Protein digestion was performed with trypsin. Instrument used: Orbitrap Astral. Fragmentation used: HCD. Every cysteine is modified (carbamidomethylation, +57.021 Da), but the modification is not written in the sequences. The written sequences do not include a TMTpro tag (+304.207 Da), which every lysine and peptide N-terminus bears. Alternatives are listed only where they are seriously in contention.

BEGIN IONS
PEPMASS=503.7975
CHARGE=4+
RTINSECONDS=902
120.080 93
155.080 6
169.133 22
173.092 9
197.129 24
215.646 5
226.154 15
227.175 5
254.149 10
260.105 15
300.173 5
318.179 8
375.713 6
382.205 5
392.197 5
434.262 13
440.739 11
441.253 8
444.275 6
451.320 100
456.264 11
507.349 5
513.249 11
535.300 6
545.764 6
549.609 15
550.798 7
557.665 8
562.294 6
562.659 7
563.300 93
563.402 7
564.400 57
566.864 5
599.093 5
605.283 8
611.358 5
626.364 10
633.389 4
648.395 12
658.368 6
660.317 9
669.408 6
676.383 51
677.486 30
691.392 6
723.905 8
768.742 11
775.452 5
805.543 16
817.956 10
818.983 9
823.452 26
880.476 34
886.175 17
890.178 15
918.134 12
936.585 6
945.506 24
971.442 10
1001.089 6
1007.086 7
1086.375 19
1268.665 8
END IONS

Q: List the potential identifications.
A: EEIFGPVMQILK
Match confidence: very high
Not ruled out: nothing close

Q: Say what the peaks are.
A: 120.080 [Imm-F], 155.080 [internal GP], 169.133 [internal PV-CO], 197.129 [internal PV], 227.175 [internal IL], 254.149 [internal GPV], 260.105 [internal MQ], 318.179 [internal IFG], 434.262 [b1], 451.320 [y1], 535.300 [a2], 563.300 [b2], 564.400 [y2], 566.864 [y7(2+)], 648.395 [a3], 658.368 [b3-H2O], 676.383 [b3], 677.486 [y3], 805.543 [y4], 823.452 [b4], 880.476 [b5], 936.585 [y5]